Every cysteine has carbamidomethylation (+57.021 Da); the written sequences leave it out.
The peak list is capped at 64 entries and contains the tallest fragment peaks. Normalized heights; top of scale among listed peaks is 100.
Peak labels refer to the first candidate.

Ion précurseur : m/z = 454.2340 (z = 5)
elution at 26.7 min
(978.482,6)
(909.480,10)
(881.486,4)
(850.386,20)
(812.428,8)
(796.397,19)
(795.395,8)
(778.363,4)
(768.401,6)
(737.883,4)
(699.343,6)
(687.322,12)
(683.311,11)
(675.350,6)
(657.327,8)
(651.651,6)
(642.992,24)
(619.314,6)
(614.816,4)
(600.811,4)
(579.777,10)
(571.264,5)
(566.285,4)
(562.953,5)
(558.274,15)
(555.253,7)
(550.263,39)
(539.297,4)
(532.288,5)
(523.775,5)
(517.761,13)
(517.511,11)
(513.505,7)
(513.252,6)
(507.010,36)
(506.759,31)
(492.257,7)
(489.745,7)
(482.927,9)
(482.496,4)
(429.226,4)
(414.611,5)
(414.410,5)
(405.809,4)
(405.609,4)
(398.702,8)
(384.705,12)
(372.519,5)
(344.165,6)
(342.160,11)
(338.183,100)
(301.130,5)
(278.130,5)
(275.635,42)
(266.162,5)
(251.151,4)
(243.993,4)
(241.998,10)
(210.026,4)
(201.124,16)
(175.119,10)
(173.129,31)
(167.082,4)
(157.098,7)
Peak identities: none
Sequence: not identified
Measured neutral mass: 2266.134 Da

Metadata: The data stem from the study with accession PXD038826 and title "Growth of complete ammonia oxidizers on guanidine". Sample source (organism): Candidatus Nitrospira inopinata. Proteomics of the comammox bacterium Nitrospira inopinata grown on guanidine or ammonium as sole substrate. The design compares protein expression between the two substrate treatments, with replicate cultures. The proteins were cleaved with trypsin. Instrument: Q Exactive HF (fragmentation by HCD).